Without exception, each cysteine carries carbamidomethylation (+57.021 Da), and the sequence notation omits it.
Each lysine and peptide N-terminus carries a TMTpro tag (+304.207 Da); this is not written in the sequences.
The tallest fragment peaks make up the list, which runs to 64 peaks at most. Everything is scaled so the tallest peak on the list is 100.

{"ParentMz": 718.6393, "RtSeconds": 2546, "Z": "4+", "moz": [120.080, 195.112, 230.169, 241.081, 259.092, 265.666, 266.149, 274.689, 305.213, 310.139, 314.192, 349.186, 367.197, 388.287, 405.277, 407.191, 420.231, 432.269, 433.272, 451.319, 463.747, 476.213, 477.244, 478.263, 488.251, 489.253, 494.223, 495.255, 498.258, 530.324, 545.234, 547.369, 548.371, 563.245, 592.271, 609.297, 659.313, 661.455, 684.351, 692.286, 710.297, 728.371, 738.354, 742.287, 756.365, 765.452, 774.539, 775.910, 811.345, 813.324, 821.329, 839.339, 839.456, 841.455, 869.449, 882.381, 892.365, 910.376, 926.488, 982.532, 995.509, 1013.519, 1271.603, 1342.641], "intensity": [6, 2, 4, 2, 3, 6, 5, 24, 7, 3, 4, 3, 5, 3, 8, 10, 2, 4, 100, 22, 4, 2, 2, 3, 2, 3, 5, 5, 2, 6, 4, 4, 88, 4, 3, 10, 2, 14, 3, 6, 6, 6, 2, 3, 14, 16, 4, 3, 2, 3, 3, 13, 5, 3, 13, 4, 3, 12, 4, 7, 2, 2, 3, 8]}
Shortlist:
1) QPPPDSSEEAPPATQNFIIPK 0.99
Formula: C117[13C]14H205N27[15N]4O40
Theoretical neutral mass: 2870.5311 Da
Protein: Serine/threonine-protein phosphatase 2A activator (PTPA, Q15257)
Protein positions: 7-27
Organism: Homo sapiens
Neutral mass: 2870.528 Da
Interpreted peaks: 433.272 [b1]; 548.371 [y2]; 274.689 [y2++]; 451.319 [y1]; 765.452 [y11++]; 661.455 [y3]; 609.297 [internal PPATQN]; 407.191 [internal PPPD]; 405.277 [a1]; 1342.641 [b10]; 305.213 [intact tag]; 530.324 [b2]; 120.080 [immonium F]; 494.223 [internal PPPDS]; 839.456 [b5]; 367.197 [internal PPAT]; 495.255 [internal PPATQ]; 266.149 [internal APP]; 926.488 [b6]; 774.539 [y4]; 1271.603 [b9]; 259.092 [internal EE]; 310.139 [internal PPD]; 659.313 [internal PATQNF]; 995.509 [b7-H2O]; 241.081 [internal EE-H2O]; 195.112 [internal PP]; 1013.519 [b7]

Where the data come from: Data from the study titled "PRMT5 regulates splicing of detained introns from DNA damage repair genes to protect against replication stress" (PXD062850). Derived from Homo sapiens. Sample details: material: Merkel cell carcinoma cells. The digesting enzyme was trypsin. The instrument was Orbitrap Eclipse, and the fragmentation method was HCD.